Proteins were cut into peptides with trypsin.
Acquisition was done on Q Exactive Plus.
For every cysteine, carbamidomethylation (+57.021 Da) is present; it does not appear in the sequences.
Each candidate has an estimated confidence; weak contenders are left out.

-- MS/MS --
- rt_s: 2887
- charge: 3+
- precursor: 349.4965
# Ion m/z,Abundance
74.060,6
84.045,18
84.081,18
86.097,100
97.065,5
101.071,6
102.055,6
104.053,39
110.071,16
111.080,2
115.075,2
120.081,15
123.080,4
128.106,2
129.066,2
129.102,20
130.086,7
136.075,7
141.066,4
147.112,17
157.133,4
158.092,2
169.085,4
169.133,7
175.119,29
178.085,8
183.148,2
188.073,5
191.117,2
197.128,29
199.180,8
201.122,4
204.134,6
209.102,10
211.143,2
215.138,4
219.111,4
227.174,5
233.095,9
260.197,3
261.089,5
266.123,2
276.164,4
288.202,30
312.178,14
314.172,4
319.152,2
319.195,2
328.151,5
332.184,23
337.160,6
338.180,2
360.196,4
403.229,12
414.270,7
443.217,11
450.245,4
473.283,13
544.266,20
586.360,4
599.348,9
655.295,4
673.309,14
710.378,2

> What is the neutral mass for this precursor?
1045.468 Da, obtained as 3 × (m/z − 1.00728).

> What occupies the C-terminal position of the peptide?
Arginine, symbol R.

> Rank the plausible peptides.
1. ELMETMHR (confidence 0.99)

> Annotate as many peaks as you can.
175.119 -> y1 | 312.178 -> y2 | 443.217 -> y3 | 544.266 -> y4 | 673.309 -> y5 | 337.160 -> y5++ | 158.092 -> y1-NH3 | 655.295 -> y5-H2O | 328.151 -> y5-H2O++ | 102.055 -> a1 | 215.138 -> a2 | 233.095 -> internal-TM | 261.089 -> internal-ME | 74.060 -> imm T | 84.045 -> imm E-H2O | 86.097 -> imm L/I | 104.053 -> imm M | 110.071 -> imm H

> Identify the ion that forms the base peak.
m/z 86.097 = imm L/I; the immonium ion of leucine or isoleucine.

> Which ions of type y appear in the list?
y1, y2, y3, y4 and y5.